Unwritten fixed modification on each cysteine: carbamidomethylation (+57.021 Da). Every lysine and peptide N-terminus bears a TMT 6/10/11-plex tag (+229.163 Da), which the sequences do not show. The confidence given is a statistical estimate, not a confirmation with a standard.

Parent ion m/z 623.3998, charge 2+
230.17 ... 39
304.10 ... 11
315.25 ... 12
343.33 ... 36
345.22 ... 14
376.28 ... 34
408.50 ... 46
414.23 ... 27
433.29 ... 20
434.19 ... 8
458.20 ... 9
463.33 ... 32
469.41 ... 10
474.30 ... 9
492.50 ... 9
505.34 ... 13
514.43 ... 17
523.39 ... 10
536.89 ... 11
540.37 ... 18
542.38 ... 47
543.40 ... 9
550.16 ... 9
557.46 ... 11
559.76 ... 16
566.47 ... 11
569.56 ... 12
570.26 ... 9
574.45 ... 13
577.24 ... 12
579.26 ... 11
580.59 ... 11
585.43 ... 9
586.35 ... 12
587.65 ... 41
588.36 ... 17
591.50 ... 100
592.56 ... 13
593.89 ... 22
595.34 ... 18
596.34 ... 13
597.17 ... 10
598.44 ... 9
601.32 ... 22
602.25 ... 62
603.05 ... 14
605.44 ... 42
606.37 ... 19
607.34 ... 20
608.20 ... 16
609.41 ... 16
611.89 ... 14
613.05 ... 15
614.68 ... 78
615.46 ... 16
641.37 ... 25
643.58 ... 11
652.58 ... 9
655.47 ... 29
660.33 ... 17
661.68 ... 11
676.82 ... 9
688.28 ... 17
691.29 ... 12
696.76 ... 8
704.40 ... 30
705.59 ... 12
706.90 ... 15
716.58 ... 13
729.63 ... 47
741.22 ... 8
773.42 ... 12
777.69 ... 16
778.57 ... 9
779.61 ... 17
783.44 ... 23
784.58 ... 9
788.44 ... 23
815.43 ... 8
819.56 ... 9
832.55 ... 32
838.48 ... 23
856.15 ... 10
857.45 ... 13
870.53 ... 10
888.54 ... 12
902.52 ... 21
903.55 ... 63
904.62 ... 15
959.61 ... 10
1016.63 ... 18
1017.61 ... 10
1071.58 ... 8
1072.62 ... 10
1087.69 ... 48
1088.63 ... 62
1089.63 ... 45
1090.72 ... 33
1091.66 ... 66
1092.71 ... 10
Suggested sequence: LAQLQSK (prob. 98%)
Theoretical neutral mass: 1244.7858 Da
Precursor error: -0.6 ppm
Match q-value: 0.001
Order taken from the database: none
Fragment matches: y1 at 376.28, y2 at 463.33, y3 at 591.50, y4 at 704.40, y5 at 832.55, y6 at 903.55, b1 at 343.33, b2 at 414.23, b3 at 542.38, b4 at 655.47, b5 at 783.44, b6 at 870.53, a1 at 315.25, a3 at 514.43, p-H2O 2+ at 614.68, b3 13C at 543.40, y3 13C at 592.56, y4 13C at 705.59, b5 13C at 784.58, y6 13C at 904.62

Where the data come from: Origin (species): Mus musculus. Digestion enzyme: trypsin. Fragmentation by CID; spectra measured on Orbitrap Fusion Lumos. Fragment m/z values are accurate only to about 0.5.